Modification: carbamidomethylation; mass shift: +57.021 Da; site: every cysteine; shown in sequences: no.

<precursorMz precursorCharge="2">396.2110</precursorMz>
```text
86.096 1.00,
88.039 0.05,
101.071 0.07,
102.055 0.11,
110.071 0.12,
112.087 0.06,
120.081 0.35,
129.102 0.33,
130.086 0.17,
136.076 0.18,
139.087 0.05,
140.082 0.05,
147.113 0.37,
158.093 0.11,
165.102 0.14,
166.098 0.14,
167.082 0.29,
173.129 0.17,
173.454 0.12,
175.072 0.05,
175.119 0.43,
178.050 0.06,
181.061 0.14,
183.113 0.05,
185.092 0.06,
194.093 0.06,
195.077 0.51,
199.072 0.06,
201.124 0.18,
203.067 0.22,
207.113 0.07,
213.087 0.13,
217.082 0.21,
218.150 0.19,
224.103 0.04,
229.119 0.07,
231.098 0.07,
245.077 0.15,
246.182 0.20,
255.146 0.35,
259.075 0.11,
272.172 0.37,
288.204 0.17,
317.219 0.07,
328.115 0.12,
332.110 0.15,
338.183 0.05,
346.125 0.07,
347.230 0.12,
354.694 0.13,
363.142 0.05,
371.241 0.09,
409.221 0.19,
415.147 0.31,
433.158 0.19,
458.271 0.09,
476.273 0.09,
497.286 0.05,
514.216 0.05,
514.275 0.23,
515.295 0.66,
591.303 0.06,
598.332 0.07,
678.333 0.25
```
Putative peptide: ISDETVK, probability 99%
Modified residues: none | Calculated mass: 790.4072 Da | Bond coverage: 6 of 6 | Protein match: Glutathione hydrolase proenzyme (ggt, D5REI2) | Protein's organism: Fusobacterium nucleatum | Precursor neutral mass: 790.407 Da | Order taken from the database: none
Marked peaks:
- imm(L/I), 86.096
- y1, 147.113
- y1-H2O, 129.102
- y6, 678.333
- y2, 246.182
- int. SDET, 433.158
- b2, 201.124
- y1-NH3, 130.086
- a2, 173.129
- int. SDE, 332.110
- y3, 347.230
- int. DET-H2O, 328.115
- imm(E), 102.055
- y4, 476.273
- int. DET, 346.125
- y5, 591.303
- b2-H2O, 183.113
- imm(D), 88.039

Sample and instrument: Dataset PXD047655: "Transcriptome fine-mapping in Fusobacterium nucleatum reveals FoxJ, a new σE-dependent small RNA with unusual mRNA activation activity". The sample was prepared from Fusobacterium nucleatum subsp. nucleatum ATCC 23726. Sample conditions: strain: ATCC 23726; material: cells; genome: NZ_CP028109.1. Enzymatic digestion was performed using trypsin. For these measurements the instrument was Orbitrap Fusion and fragmentation was done by HCD.